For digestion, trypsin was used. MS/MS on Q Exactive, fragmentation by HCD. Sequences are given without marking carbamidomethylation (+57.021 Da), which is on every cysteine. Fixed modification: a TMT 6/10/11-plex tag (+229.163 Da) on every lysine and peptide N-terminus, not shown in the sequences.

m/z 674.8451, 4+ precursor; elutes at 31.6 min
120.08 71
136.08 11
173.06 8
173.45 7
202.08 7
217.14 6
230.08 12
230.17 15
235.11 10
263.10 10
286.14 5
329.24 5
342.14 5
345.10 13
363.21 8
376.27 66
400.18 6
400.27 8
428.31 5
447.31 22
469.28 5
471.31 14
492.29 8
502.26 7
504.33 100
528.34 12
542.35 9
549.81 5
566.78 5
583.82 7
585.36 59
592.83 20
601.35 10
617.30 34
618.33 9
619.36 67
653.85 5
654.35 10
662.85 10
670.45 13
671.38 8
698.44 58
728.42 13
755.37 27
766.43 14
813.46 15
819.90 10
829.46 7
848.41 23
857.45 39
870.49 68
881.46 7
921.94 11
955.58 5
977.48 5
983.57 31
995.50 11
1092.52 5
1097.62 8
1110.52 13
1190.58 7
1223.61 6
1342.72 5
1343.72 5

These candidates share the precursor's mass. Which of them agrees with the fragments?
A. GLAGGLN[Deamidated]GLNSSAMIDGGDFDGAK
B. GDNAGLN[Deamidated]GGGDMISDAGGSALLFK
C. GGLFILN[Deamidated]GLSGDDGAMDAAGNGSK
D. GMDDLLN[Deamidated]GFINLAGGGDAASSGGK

GLAGGLN[Deamidated]GLNSSAMIDGGDFDGAK, option A. The matched b and y ions number 19 for A, 1 for B, 1 for C and 1 for D.

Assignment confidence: 99%
What each peak is: 120.08 immonium F, 173.06 int N[Deamidated]G, 202.08 int NS, 230.08 int DGG, 230.17 cleaved tag, 235.11 int DF-CO, 263.10 int DF, 286.14 int GLN[Deamidated], 345.10 int DGGD, 376.27 y1, 400.18 int N[Deamidated]GLN, 400.27 b2, 447.31 y2, 471.31 b3, 504.33 y3, 528.34 b4, 585.36 b5, 601.35 y4-H2O, 619.36 y4, 670.45 a6, 698.44 b6, 766.43 y5, 813.46 b7, 870.49 b8, 881.46 y6, 955.58 a9, 977.48 y8-H2O, 983.57 b9, 995.50 y8, 1092.52 y9-H2O, 1097.62 b10, 1110.52 y9, 1223.61 y10, 1342.72 b13, 1343.72 b13 isotope